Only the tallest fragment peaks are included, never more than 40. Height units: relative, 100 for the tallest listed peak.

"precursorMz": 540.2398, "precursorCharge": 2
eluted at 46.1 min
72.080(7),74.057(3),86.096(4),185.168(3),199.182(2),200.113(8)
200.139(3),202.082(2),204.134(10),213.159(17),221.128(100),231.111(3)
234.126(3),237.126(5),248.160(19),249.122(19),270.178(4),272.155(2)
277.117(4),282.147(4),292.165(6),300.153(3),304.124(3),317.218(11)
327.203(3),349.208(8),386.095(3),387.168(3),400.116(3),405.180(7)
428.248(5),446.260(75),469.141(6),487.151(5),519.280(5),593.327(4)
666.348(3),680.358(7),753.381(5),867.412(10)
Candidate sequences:
* TFC[+47.9847]SFPTTK - 90%
Matched intensity: 64%; Bond coverage: 6 of 8; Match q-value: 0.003; Precursor neutral mass: 1078.465 Da
Peak annotations:
72.080(7) ?,74.057(3) ?,86.096(4) ?,185.168(3) ?,199.182(2) ?,200.113(8) ?
200.139(3) ?,202.082(2) ?,204.134(10) ?,213.159(17) ?,221.128(100) a2,231.111(3) b2-H2O
234.126(3) ?,237.126(5) ?,248.160(19) y2,249.122(19) b2,270.178(4) ?,272.155(2) ?
277.117(4) ?,282.147(4) ?,292.165(6) ?,300.153(3) internal PTT,304.124(3) ?,317.218(11) ?
327.203(3) ?,349.208(8) y3,386.095(3) ?,387.168(3) ?,400.116(3) b3,405.180(7) ?
428.248(5) y4-H2O,446.260(75) y4,469.141(6) b4-H2O,487.151(5) b4,519.280(5) ?,593.327(4) y5
666.348(3) ?,680.358(7) y6,753.381(5) ?,867.412(10) ?

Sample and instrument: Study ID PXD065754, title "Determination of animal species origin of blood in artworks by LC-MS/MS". The sample: extract: tryptic peptide digest. Digest: trypsin. The instrument used was timsTOF HT.